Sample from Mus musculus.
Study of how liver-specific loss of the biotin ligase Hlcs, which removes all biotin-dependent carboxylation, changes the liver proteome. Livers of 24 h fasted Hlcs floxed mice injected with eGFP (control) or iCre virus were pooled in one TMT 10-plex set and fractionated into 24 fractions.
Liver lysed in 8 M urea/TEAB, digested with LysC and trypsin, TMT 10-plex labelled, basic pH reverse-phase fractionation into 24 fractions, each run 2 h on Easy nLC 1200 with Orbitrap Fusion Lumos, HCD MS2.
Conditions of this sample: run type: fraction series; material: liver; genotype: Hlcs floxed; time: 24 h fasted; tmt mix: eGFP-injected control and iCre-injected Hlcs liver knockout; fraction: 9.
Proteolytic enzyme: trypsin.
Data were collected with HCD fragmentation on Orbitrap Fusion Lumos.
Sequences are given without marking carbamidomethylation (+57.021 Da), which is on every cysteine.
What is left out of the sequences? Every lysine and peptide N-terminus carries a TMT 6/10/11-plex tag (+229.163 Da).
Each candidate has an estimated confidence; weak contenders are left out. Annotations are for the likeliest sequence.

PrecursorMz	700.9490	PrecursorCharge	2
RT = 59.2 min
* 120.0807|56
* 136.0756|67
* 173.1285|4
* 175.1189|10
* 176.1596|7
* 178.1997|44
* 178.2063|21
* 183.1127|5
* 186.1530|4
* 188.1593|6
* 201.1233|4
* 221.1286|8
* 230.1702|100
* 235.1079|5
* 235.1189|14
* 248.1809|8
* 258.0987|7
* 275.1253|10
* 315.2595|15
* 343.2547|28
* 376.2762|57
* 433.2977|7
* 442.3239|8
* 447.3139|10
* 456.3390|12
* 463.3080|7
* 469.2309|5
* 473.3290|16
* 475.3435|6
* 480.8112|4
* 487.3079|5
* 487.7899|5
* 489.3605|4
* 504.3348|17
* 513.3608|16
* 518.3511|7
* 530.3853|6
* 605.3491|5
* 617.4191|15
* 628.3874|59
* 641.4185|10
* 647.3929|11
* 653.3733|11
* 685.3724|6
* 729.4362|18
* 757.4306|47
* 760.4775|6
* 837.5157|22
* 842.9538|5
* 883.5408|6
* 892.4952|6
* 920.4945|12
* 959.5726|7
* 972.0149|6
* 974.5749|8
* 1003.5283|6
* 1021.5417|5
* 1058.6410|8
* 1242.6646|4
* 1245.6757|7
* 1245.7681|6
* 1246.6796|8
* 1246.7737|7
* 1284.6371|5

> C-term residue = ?
Lysine (K).

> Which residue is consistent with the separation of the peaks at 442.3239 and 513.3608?
The gap is 71.0369, which matches alanine (A), residue mass 71.0371.

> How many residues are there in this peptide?
A total of 9 residues.

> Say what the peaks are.
230.1702 (whole tag), 376.2762 (y1), 343.2547 (b1), 513.3608 (b3), 315.2595 (a1), 647.3929 (y4), 447.3139 (y2), 641.4185 (b4), 442.3239 (b2), 1058.6410 (y8), 959.5726 (y7), 518.3511 (y3), 760.4775 (y5), 883.5408 (b6)

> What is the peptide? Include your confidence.
* LVAQIEAAK [0.99]

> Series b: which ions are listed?
b1, b2, b3, b4 and b6.

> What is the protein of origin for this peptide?
Stabilin-1 (Stab1, Q8R4Y4), residues 1154 to 1162.